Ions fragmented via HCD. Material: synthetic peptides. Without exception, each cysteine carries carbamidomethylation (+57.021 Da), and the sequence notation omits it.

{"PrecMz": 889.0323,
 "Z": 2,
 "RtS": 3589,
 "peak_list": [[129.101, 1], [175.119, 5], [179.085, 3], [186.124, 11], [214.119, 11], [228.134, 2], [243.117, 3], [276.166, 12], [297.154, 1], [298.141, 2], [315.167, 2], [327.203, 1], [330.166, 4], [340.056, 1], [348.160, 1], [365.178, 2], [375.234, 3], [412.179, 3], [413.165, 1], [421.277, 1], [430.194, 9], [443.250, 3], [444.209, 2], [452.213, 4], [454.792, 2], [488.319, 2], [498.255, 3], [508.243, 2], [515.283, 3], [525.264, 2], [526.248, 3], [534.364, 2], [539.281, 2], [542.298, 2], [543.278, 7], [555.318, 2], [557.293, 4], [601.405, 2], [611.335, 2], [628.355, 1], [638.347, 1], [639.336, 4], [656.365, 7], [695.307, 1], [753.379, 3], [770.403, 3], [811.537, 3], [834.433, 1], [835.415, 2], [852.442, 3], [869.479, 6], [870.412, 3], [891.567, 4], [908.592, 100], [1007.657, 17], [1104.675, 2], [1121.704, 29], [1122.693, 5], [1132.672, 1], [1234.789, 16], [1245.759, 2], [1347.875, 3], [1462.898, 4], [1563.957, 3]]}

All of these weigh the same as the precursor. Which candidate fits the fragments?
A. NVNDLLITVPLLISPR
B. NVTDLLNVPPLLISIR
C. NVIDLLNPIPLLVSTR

Candidate B: NVTDLLNVPPLLISIR.

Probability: 0.99
Explained peaks:
mz,ion
175.119,y1
375.234,y3
488.319,y4
601.405,y5
811.537,y7
908.592,y8
1007.657,y9
1121.704,y10
1234.789,y11
1347.875,y12
1462.898,y13
1563.957,y14
214.119,b2
315.167,b3
430.194,b4
543.278,b5
656.365,b6
770.403,b7
869.479,b8
891.567,y8-NH3
1104.675,y10-NH3
297.154,b3-H2O
298.141,b3-NH3
412.179,b4-H2O
413.165,b4-NH3
525.264,b5-H2O
526.248,b5-NH3
638.347,b6-H2O
639.336,b6-NH3
753.379,b7-NH3
852.442,b8-NH3
186.124,a2
515.283,a5
228.134,int LN
327.203,int LNV
330.166,int TDL
443.250,int TDLL
534.364,int PPLLI